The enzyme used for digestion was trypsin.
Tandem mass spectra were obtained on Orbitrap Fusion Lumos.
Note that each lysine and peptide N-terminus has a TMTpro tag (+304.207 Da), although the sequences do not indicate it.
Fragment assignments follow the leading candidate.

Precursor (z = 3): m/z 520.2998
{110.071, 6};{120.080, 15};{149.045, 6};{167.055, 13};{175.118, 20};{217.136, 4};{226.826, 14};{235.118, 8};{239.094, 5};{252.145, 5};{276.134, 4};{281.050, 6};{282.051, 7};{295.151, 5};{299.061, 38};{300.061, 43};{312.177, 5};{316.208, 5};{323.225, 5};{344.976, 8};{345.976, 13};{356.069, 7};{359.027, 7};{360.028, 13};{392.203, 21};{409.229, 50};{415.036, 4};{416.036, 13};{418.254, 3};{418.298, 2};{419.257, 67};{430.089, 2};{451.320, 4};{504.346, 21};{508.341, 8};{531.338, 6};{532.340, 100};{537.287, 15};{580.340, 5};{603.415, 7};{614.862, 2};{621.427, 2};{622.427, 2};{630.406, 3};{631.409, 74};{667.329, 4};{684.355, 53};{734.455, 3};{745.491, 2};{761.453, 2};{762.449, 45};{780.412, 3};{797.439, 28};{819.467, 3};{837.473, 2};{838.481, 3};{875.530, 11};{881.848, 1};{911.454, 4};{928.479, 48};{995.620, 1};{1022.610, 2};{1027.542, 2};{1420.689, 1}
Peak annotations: b2 532.340 | b3 631.409 | b1 419.257 | y5 684.355 | y3 409.229 | y7 928.479 | b4 762.449 | y6 797.439 | a2 504.346 | y3-NH3 392.203 | y1 175.118 | y4 537.287 | immonium F 120.080 | b5 875.530 | int. PH 235.118 | a3 603.415 | immonium H 110.071 | y2 312.177 | y2-NH3 295.151 | int. FQ 276.134 | y5-NH3 667.329 | y7-NH3 911.454 | y6-NH3 780.412 | a4 734.455 | y8 1027.542
What it could be:
1. NLVMLFQPHR (confident)
Modified residues: only the fixed ones; Precursor mass error: +0.1 ppm; Intensity explained: 70%; Backbone bonds with an ion: 9 of 9; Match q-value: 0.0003; Residues whose order the peaks leave open: none